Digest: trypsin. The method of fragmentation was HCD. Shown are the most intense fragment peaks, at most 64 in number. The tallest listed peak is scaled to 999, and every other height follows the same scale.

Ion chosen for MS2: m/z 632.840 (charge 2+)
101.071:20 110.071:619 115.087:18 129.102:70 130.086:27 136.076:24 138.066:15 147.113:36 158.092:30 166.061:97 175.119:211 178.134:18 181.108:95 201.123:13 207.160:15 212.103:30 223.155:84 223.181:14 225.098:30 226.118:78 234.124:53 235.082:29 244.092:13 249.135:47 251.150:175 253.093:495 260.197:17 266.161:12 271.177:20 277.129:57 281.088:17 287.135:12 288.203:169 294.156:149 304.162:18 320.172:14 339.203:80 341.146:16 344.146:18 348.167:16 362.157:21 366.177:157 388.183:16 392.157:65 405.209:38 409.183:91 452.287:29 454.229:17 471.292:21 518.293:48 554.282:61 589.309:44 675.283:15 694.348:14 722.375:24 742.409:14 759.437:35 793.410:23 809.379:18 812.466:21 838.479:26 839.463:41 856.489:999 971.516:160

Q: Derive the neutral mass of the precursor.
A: 1263.665 Da, where the mass equals 2 times (m/z − 1.00728).

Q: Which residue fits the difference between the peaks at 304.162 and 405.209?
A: The gap is 101.047, which matches threonine (T), residue mass 101.048.

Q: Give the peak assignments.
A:
m/z 175.119: y1 +R
m/z 304.162: y2 +E
m/z 405.209: y3 +T
m/z 518.293: y4 +L
m/z 759.437: y6 +QL
m/z 856.489: y7 +P
m/z 971.516: y8 +D
m/z 294.156: b2 +(+43.01)-IH
m/z 409.183: b3 +D
m/z 158.092: y1-NH3
m/z 287.135: y2-NH3
m/z 388.183: y3-NH3
m/z 742.409: y6-NH3
m/z 838.479: y7-H2O
m/z 839.463: y7-NH3
m/z 129.102: a1
m/z 266.161: a2
m/z 225.098: int(HD-CO)
m/z 226.118: int(PQ)
m/z 253.093: int(HD)
m/z 339.203: int(PQL)
m/z 341.146: int(DPQ)
m/z 452.287: int(PQLL)
m/z 454.229: int(DPQL)
m/z 101.071: Q immonium
m/z 110.071: H immonium

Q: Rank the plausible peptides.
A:
1. (+43.01)-IHDPQLLTER - secure, 99%

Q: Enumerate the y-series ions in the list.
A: y1, y2, y3, y4, y6, y7 and y8.

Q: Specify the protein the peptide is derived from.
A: Aspartate--tRNA ligase, cytoplasmic (DARS1, P14868), residues 432 to 441.